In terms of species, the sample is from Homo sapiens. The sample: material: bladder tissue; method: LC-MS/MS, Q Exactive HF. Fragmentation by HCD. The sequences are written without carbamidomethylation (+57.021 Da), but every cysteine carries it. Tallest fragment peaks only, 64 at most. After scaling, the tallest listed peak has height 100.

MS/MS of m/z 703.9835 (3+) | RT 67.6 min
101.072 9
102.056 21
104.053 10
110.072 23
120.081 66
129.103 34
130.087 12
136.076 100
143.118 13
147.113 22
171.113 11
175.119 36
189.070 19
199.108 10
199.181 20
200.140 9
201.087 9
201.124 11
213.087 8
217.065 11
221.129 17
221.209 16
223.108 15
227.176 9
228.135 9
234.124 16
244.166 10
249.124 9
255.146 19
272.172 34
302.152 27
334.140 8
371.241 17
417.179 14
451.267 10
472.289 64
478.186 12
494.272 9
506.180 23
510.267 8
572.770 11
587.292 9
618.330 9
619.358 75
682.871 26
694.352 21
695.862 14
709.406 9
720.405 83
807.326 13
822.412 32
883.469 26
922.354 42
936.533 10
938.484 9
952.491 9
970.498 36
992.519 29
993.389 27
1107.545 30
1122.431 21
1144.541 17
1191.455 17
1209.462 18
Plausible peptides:
- EPCHPGFDAESYTFTVPR: 90%
Mods: only the fixed ones; Chemical formula: C94H132N24O30S; Precursor error: +1.2 ppm; Share of listed intensity explained: 62%; Bonds covered: 8 of 17; Measured neutral mass: 2108.929 Da; Stretches of unproven order: E1-E10
Fragment matches: y1 at 175.12, y2 at 272.17, y3 at 371.24, y4 at 472.29, y5 at 619.36, y6 at 720.41, y7 at 883.47, y8 at 970.50, y2-NH3 at 255.15, y4-NH3++ at 228.14, y8-H2O at 952.49, b4-H2O at 506.18, b7-H2O at 807.33, b8-H2O at 922.35, b9-H2O at 993.39, b10-H2O at 1122.43, b11-H2O at 1209.46, a1 at 102.06, a2 at 199.11, internal AE at 201.09, internal TV at 201.12, internal TF-CO at 221.13, internal TF at 249.12, internal PGF at 302.15, internal FDA at 334.14, internal PGFD at 417.18, imm(H) at 110.07, imm(F) at 120.08, imm(Y) at 136.08